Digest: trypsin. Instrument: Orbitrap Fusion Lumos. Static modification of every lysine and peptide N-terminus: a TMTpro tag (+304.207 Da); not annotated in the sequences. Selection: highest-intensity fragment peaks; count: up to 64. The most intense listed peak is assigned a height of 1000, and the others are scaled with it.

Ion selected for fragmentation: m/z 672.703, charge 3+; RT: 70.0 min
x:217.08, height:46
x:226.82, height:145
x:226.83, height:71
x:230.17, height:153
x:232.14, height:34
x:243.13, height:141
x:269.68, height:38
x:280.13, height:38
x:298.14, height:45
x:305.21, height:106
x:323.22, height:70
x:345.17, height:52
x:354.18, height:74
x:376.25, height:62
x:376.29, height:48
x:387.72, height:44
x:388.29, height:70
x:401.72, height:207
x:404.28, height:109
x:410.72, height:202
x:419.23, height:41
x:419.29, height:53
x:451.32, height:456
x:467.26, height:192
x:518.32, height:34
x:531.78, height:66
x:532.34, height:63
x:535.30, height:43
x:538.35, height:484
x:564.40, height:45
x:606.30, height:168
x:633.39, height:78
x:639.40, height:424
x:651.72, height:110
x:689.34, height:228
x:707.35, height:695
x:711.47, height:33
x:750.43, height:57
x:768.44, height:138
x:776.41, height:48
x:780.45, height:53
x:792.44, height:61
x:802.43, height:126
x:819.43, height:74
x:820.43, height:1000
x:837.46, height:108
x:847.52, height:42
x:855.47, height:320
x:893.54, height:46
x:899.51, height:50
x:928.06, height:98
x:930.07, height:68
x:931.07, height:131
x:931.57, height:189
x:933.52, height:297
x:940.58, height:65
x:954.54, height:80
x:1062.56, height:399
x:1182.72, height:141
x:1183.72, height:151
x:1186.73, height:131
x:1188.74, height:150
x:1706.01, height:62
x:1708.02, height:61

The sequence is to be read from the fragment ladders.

A precursor at m/z 672.703 with charge 3+ means a neutral mass of 2015.087 Da.

y ions read from the C-terminal end; the starting point is water plus a proton (19.018):
y1 451.32: +432.30 = K(+304.21)
y2 538.35: +87.03 = S
y3 639.40: +101.05 = T
y4 768.44: +129.04 = E
y5 855.47: +87.03 = S
y6 954.54: +99.07 = V
Whole peptide (MH+) minus the last y ion: 1061.55 = a stretch of undetermined residues

b ladder as read from the N-terminus, with a proton (1.007) as the base:
b ion 606.30: +605.29 = a stretch of undetermined residues
b ion 707.35: +101.05 = T
b ion 820.43: +113.08 = L/I
b ion 933.52: +113.09 = L/I
b ion 1062.56: +129.04 = E

What the steps support is <gap 605.29>TLLEVSETSK; they leave the rest open. Mass does not tell L from I, so L stands for either.

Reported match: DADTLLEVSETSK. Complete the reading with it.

(tmtpro)-DAD weighs 605.298, for the gap of 605.29.
The peptide's calculated mass is 2015.092 Da.

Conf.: 99%
Peak identities:
y1	451.32
y2	538.35
y2²⁺	269.68
y3	639.40
y4	768.44
y5	855.47
y6	954.54
b3	606.30
b4	707.35
b5	820.43
b6	933.52
b7	1062.56
y4-H2O	750.43
y5-H2O	837.46
y5-H2O²⁺	419.23
b4-H2O	689.34
b5-H2O	802.43
a5	792.44
internal DT	217.08
internal LE	243.13
whole tag	305.21